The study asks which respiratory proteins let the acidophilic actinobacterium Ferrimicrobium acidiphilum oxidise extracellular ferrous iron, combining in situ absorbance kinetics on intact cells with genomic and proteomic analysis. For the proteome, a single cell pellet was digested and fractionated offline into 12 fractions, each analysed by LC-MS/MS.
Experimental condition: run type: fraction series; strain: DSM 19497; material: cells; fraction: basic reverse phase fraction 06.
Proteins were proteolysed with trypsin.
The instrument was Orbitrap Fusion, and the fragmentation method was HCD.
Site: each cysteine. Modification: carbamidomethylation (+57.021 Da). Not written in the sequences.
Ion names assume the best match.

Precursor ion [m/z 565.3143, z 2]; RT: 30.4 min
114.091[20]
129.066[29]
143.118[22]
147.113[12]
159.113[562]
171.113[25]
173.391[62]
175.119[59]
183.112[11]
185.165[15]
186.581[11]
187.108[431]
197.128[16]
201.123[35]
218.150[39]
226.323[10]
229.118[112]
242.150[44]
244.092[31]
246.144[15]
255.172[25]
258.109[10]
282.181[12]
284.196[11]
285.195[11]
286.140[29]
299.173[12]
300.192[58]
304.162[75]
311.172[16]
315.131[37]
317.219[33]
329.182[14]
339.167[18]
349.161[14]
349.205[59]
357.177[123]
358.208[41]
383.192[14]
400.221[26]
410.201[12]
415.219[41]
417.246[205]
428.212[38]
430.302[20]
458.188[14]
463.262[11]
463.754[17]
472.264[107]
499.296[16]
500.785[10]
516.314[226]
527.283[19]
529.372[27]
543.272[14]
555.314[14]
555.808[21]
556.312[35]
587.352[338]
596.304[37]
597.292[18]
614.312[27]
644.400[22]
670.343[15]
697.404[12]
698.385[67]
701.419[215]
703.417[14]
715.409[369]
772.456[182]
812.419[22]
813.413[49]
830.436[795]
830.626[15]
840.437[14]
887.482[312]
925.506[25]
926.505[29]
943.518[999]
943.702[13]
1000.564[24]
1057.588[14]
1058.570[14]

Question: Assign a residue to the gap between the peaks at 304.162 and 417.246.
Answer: Measured gap 113.084 versus residue mass 113.084: a match to leucine or isoleucine (L/I).

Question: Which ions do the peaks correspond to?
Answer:
- 943.518: y(8)
- 830.436: y(7)
- 159.113: a(2)
- 187.108: b(2)
- 715.409: y(6)
- 587.352: y(5)
- 516.314: y(4)
- 417.246: y(3)
- 229.118: int(LD)
- 472.264: y(8)^2
- 304.162: y(2)
- 698.385: y(6)-NH3
- 349.205: y(6)-H2O^2
- 175.119: y(1)
- 300.192: b(3)
- 813.413: y(7)-NH3
- 358.208: y(6)^2
- 415.219: b(4)
- 596.304: b(6)-H2O
- 315.131: int(DQA)
- 556.312: p-H2O^2
- 201.123: int(LD-CO)
- 244.092: int(DQ)
- 926.505: y(8)-H2O isotope
- 614.312: b(6)
- 400.221: y(3)-NH3
- 925.506: y(8)-H2O
- 171.113: int(AV)
- 143.118: int(AV-CO)
- 812.419: y(7)-H2O
- 597.292: b(6)-NH3
- 463.754: y(8)-NH3^2
- 543.272: b(5)
- 299.173: int(QAV)
- 697.404: y(6)-H2O
- 282.181: b(3)-H2O
- 463.262: y(8)-H2O^2
- 284.196: int(AVL)

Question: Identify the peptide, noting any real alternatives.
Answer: SVLDQAVLER, 99%
Likely co-fragmented peptide: AGLDAGDVLVAK/2 at m/z 564.82, with b(2) 129.066, y(1) 147.113, y(2) 218.150, b(3) 242.150, y(3) 317.219, b(4) 357.177, b(5) 428.212, y(4) 430.302, y(5) 529.372, y(6) 644.400, y(7) 701.419, y(8) 772.456, y(9) 887.482, y(10) 1000.564, y(11) 1057.588